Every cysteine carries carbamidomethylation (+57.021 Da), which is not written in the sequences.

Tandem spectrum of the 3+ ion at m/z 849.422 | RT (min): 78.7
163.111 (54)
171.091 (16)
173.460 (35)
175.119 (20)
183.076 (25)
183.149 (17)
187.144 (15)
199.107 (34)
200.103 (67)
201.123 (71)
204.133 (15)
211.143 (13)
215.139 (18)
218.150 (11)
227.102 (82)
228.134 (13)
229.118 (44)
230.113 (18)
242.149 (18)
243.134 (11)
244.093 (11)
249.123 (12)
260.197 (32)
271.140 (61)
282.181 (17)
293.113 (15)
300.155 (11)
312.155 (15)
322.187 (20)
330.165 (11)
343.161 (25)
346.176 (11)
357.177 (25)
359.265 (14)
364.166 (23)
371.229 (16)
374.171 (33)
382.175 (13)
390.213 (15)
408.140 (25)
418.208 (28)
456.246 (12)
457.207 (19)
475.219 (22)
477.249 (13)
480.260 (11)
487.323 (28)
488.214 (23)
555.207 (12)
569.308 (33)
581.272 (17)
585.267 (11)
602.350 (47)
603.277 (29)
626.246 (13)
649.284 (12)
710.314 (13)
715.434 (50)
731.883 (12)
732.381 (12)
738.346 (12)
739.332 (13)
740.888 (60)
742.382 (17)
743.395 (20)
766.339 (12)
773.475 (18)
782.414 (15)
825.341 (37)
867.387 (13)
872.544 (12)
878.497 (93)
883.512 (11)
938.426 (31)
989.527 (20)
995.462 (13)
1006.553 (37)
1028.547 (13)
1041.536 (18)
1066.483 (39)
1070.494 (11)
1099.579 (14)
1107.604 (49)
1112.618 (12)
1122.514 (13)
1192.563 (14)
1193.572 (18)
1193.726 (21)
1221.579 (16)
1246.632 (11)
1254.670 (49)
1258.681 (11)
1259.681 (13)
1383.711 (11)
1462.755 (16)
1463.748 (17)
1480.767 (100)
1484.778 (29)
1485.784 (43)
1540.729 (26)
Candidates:
1) AQAFYEDLQPEFTQYIDQVIK, 99%
Backbone bonds with an ion: 18 of 20
Order not shown by the fragments: A1-Q2, I20-K21
Assigned peaks: 260.197 y2, 359.265 y3, 487.323 y4, 602.350 y5, 715.434 y6, 878.497 y7, 1006.553 y8, 1107.604 y9, 1254.670 y10, 1383.711 y11, 1480.767 y12, 740.888 y12++, 200.103 b2, 271.140 b3, 418.208 b4, 581.272 b5, 710.314 b6, 825.341 b7, 938.426 b8, 1066.483 b9, 989.527 y8-NH3, 1462.755 y12-H2O, 1463.748 y12-NH3, 731.883 y12-H2O++, 183.076 b2-NH3, 390.213 a4, 343.161 int DQV, 357.177 int DLQ, 374.171 int PEF, 382.175 int AFY, 408.140 int YED, 456.246 int IDQV, 475.219 int PEFT, 555.207 int FYED, 603.277 int PEFTQ, 766.339 int PEFTQY, 732.381 y12-H2O++ 13C

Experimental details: Mouse cecal microbial communities were incubated anaerobically in diluted medium with inulin, either unlabeled or uniformly 13C-labeled, to trace substrate assimilation into proteins by proteomic stable isotope probing. Samples were taken over a 24-hour time course (0–24 h) with biological replicates and analysed by label-free metaproteomics. Enzymatic digestion was performed using trypsin. MS/MS on Orbitrap Fusion, fragmentation by HCD.